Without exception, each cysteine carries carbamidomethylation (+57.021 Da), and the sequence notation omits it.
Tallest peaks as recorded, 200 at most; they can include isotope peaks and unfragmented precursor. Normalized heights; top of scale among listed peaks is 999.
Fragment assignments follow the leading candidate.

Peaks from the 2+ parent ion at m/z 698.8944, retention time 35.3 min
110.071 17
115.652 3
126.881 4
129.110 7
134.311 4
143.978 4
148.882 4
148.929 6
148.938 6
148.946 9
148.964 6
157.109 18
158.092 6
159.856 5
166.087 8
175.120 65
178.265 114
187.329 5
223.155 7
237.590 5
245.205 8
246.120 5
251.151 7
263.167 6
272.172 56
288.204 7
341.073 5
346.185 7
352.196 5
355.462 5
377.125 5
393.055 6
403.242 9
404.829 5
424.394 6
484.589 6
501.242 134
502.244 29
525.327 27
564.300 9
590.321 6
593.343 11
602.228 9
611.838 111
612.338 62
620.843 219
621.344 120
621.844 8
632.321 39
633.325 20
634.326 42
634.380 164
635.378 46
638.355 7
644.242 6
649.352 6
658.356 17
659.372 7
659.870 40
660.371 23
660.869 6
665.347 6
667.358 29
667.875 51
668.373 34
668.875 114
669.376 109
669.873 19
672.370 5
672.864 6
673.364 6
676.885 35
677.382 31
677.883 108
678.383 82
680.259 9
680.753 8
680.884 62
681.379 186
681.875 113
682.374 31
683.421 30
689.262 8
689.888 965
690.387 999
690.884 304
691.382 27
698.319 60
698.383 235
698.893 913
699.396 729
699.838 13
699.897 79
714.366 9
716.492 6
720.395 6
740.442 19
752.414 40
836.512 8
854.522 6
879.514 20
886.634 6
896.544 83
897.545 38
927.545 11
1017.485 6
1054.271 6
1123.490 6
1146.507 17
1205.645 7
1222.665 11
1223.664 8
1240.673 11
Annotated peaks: 175.120: y1 | 288.204: y2 | 683.421: y6 | 896.544: y8 | 1240.673: y11 | 620.843: y11^2 | 501.242: b4 | 714.366: b6 | 1222.665: b11 | 611.838: b11^2 | 157.109: y1-H2O | 158.092: y1-NH3 | 879.514: y8-NH3 | 1205.645: b11-NH3 | 689.888: parent-H2O^2 | 698.893: parent^2 | 502.244: b4+i | 612.338: b11^2+i | 621.344: y11^2+i | 621.844: y11^2+2i | 690.387: parent-H2O^2+i | 690.884: parent-H2O^2+2i | 691.382: parent-H2O^2+3i | 699.396: parent^2+i | 699.897: parent^2+2i | 897.545: y8+i | 1223.664: b11+i
Putative peptide: RTQDGRPIANLR
How sure: 0.90
PTMs: none; Calculated monoisotopic mass: 1395.7695 Da; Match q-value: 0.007; From protein: Single-stranded DNA-binding protein (ssb, Q2K8E4); Species: Rhizobium etli; Observed mass: 1395.774 Da; Residues the ladder does not order: T2-D4, G5-R6, P7-N10

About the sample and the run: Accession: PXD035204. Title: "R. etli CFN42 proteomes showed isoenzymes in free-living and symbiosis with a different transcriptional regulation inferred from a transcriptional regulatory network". The origin of the sample is Rhizobium etli CFN 42. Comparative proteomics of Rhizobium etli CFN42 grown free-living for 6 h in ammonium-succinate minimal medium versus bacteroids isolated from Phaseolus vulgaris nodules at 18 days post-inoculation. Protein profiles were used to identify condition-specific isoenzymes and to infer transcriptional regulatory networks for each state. Recorded for this sample: strain: CFN42; material: free-living cells; setting: free-living culture; time: 6 h growth; medium: minimal medium with ammonium chloride and succinate. Proteolytic enzyme: trypsin. How were the spectra acquired? On LTQ, using HCD.